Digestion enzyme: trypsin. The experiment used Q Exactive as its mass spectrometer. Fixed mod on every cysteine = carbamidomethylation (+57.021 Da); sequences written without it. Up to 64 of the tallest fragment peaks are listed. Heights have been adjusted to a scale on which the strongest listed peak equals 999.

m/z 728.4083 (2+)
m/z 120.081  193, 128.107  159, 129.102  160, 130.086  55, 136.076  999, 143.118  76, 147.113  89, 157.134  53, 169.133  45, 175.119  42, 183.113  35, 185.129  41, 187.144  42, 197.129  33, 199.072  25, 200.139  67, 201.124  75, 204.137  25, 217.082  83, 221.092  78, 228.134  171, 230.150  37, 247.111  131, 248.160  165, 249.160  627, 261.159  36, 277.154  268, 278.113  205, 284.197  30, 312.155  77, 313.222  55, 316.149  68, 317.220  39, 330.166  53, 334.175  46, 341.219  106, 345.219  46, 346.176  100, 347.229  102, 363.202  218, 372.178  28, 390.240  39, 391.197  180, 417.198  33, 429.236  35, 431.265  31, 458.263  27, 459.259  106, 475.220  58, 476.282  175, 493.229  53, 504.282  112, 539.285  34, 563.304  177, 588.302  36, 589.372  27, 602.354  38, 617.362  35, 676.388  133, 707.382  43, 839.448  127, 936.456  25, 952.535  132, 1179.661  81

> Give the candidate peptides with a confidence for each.
IYGGILYLSEVTK
Assignment confidence: secure

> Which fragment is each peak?
147.113 y1, 248.160 y2, 347.229 y3, 563.304 y5, 676.388 y6, 839.448 y7, 952.535 y8, 1179.661 y11, 277.154 b2, 334.175 b3, 391.197 b4, 504.282 b5, 617.362 b6, 129.102 y1-18, 130.086 y1-17, 230.150 y2-18, 458.263 y4-18, 249.160 a2, 363.202 a4, 589.372 a6, 183.113 int. LS-18, 199.072 int. SE-18, 201.124 int. LS, 217.082 int. SE, 221.092 int. YG, 228.134 int. GGI, 278.113 int. YGG, 284.197 int. GIL, 312.155 int. LSE-18, 316.149 int. SEV, 330.166 int. LSE, 341.219 int. GGIL, 390.240 int. ILY, 417.198 int. SEVT, 429.236 int. LSEV, 493.229 int. YLSE, 136.076 imm. Y

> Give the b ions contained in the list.
b2, b3, b4, b5 and b6.